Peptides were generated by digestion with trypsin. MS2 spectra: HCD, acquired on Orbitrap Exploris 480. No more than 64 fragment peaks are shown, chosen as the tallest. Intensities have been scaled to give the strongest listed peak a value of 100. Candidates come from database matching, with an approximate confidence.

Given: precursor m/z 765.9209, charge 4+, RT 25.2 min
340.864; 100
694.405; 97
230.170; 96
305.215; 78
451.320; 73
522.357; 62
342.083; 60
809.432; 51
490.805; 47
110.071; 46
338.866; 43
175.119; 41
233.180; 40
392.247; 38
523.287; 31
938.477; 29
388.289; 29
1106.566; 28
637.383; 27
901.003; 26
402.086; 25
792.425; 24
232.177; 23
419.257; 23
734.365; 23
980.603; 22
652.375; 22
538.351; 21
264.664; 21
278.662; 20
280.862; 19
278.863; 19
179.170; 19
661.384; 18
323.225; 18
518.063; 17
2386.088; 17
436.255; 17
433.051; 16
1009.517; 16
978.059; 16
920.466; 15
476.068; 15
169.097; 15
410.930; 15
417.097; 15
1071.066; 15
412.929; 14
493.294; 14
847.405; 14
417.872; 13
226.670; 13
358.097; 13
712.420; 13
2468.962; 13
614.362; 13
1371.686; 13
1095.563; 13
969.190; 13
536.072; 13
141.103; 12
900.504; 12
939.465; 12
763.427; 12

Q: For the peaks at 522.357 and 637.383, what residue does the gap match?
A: The distance between the peaks is 115.026, which fits the residue mass of aspartate (D), 115.027.

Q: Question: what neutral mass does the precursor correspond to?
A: First m/z − 1.00728, then × 4: 3059.654 Da.

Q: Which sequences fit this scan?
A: (tmtpro)-GK(tmtpro)ADAGK(tmtpro)EGNNPAEN(deam)GDAK(tmtpro)
Probability correct: 99%

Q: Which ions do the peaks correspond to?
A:
- 305.22: cleaved tag
- 451.32: y1
- 490.81: b4++
- 522.36: y2
- 614.36: b10+++
- 637.38: y3
- 652.38: b11+++
- 694.41: y4
- 809.43: y5
- 920.47: y6-H2O
- 938.48: y6
- 978.06: b11++
- 980.60: b4
- 1009.52: y7
- 1106.57: y8

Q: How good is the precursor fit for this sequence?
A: -2.8 ppm, based on a calculated m/z of 765.9230.

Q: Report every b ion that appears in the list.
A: b4, b10 and b11.

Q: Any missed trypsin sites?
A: The number of missed sites is 2: after K2 and K7.